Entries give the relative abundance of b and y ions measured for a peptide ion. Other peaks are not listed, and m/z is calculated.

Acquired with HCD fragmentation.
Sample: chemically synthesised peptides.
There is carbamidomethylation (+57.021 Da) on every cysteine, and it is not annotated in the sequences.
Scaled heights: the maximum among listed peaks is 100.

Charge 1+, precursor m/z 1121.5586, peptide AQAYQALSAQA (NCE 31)
200.103/94.6 "b2"
218.114/17.2 "y2"
271.140/98.9 "b3"
289.151/6.5 "y3"
376.183/6.5 "y4"
434.203/100.0 "b4"
560.304/5.4 "y6"
562.262/32.3 "b5"
633.299/69.9 "b6"
688.362/4.3 "y7"
746.383/29.0 "b7"
833.415/14.0 "b8"
904.452/10.8 "b9"

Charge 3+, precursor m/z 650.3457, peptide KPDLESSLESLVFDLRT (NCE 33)
120.066/4.0 "y1"
226.155/2.0 "b2"
276.167/4.0 "y2"
326.177/2.0 "y5++"
375.711/2.0 "y6++"
389.251/53.0 "y3"
454.266/2.0 "b4"
500.253/4.0 "b9++"
504.278/19.0 "y4"
543.769/6.0 "b10++"
583.309/4.0 "b5"
600.311/2.0 "b11++"
651.346/100.0 "y5"
670.341/2.0 "b6"
750.414/45.0 "y6"
757.373/13.0 "b7"
863.499/8.0 "y7"
870.457/14.0 "b8"
915.486/2.0 "b16++"
950.531/9.0 "y8"
999.499/8.0 "b9"
1079.573/2.0 "y9"
1086.531/12.0 "b10"
1199.615/7.0 "b11"

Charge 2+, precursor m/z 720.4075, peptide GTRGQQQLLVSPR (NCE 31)
175.119/48.1 "y1"
272.172/57.4 "y2"
315.178/50.0 "b3"
359.204/85.2 "y3"
372.199/22.2 "b4"
435.233/37.0 "b8++"
458.272/20.4 "y4"
491.775/13.0 "b9++"
571.356/42.6 "y5"
628.316/13.0 "b6"
633.352/11.1 "b12++"
641.373/11.1 "y11++"
684.440/33.3 "y6"
812.499/37.0 "y7"
869.459/20.4 "b8"
940.557/37.0 "y8"
982.543/50.0 "b9"
1081.611/75.9 "b10"
1125.637/100.0 "y10"
1168.643/96.3 "b11"
1265.696/13.0 "b12"

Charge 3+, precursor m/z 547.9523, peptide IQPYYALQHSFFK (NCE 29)
147.113/5.0 "y1"
242.150/30.0 "b2"
294.181/6.0 "y2"
441.250/4.0 "y3"
453.745/2.0 "y7++"
489.264/4.0 "y8++"
528.282/7.0 "y4"
570.795/14.0 "y9++"
652.327/12.0 "y10++"
665.341/11.0 "y5"
700.854/100.0 "y11++"
736.366/3.0 "b6"
793.399/9.0 "y6"
906.483/12.0 "y7"
977.520/16.0 "y8"
1140.584/29.0 "y9"
1303.647/8.0 "y10"

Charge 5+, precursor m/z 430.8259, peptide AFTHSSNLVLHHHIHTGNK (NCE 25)
147.113/20.2 "y1"
219.113/19.0 "b2"
278.646/20.2 "y5++"
318.177/3.6 "y3"
335.188/6.0 "y6++"
360.853/15.5 "y9+++"
398.548/23.8 "y10+++"
403.717/6.0 "y7++"
419.225/23.8 "y4"
431.571/31.0 "y11+++"
472.246/32.2 "y8++"
479.243/40.5 "b9++"
507.280/9.5 "y13+++"
536.290/13.1 "y14+++"
540.776/56.0 "y9++"
556.284/25.0 "y5"
565.301/64.3 "y15+++"
597.318/100.0 "y10++"
610.987/38.1 "y16+++"
611.648/15.5 "b16+++"
644.670/3.6 "y17+++"
646.852/39.3 "y11++"
745.326/3.6 "b7"
760.416/4.8 "y13++"
806.427/14.3 "y7"
943.486/6.0 "y8"

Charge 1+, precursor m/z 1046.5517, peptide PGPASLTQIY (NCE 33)
155.081/15.0 "b2"
252.134/21.0 "b3"
323.171/100.0 "b4"
410.203/40.0 "b5"
523.287/34.0 "b6"
624.335/37.0 "b7"
724.388/10.0 "y6"
752.394/86.0 "b8"
865.478/60.0 "b9"
892.477/17.0 "y8"

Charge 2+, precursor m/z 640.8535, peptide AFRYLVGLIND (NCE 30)
134.045/3.0 "y1"
248.088/72.0 "y2"
361.172/13.0 "y3"
375.214/6.0 "b3"
404.229/3.0 "b7++"
460.771/7.0 "b8++"
531.277/2.0 "y5"
538.277/2.0 "b4"
630.346/2.0 "y6"
651.361/12.0 "b5"
750.430/36.0 "b6"
807.451/33.0 "b7"
920.535/100.0 "b8"
1033.619/57.0 "b9"

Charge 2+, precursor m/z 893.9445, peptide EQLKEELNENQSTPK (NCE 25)
244.166/100.0 "y2"
258.108/25.0 "b2"
708.852/50.0 "y12++"
765.394/75.0 "y13++"
829.423/25.0 "y14++"
917.432/50.0 "y8"
1030.516/25.0 "y9"
1159.559/50.0 "y10"
1288.602/75.0 "y11"

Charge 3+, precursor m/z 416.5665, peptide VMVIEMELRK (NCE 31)
147.113/5.0 "y1"
231.116/39.0 "b2"
303.214/4.0 "y2"
330.185/5.0 "b3"
338.694/2.0 "y5++"
403.215/7.0 "y6++"
416.298/22.0 "y3"
459.758/25.0 "y7++"
509.292/14.0 "y8++"
545.341/20.0 "y4"
574.812/5.0 "y9++"
676.381/50.0 "y5"
805.424/100.0 "y6"
918.508/52.0 "y7"
1017.576/5.0 "y8"